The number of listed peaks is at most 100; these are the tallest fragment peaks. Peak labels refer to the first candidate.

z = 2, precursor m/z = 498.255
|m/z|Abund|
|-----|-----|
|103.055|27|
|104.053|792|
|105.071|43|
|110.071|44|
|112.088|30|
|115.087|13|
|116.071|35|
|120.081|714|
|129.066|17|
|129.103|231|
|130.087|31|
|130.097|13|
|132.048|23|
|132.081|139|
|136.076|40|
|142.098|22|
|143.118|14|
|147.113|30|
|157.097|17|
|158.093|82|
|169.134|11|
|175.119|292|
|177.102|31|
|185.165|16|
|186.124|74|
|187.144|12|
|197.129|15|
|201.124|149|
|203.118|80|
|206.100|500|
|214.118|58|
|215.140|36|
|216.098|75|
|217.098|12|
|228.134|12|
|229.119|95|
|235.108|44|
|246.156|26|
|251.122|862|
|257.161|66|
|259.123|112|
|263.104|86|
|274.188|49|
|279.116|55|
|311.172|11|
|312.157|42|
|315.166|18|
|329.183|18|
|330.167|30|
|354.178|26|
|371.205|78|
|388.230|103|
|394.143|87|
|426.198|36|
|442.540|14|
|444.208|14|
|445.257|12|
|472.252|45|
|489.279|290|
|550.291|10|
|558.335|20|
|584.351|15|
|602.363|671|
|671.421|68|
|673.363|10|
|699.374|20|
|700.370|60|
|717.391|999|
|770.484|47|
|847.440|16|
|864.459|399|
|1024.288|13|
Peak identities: y1 (175.119); y2 (274.188); y3 (388.230); y4 (489.279); y5 (602.363); y6 (717.391); y7 (864.459); b2 (279.116); b3 (394.143); y1-NH3 (158.093); y2-NH3 (257.161); y3-NH3 (371.205); y4-NH3 (472.252); y5-H2O (584.351); y6-H2O (699.374); y6-NH3 (700.370); y7-NH3 (847.440); a2 (251.122); NV-CO internal (186.124); LT-CO internal (187.144); LT-H2O internal (197.129); DL-CO internal (201.124); NV internal (214.118); LT internal (215.140); TN internal (216.098); DL internal (229.119); FD-CO internal (235.108); FD internal (263.104); LTN-H2O internal (311.172); DLT-H2O internal (312.157); TNV internal (315.166); LTN internal (329.183); DLT internal (330.167); DLTN internal (444.208); M immonium (104.053); R-NH3 immonium (112.088); F immonium (120.081)
Proposed peptide: MFDLTNVR (99%)
Mods: none | Elemental formula: C43H70N12O13S | Explained intensity: 78% | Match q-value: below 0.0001 | Order not fixed by the main ion series: none

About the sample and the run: The sample: material: cell pellet. The digest was prepared with trypsin. Instrument used: Q Exactive.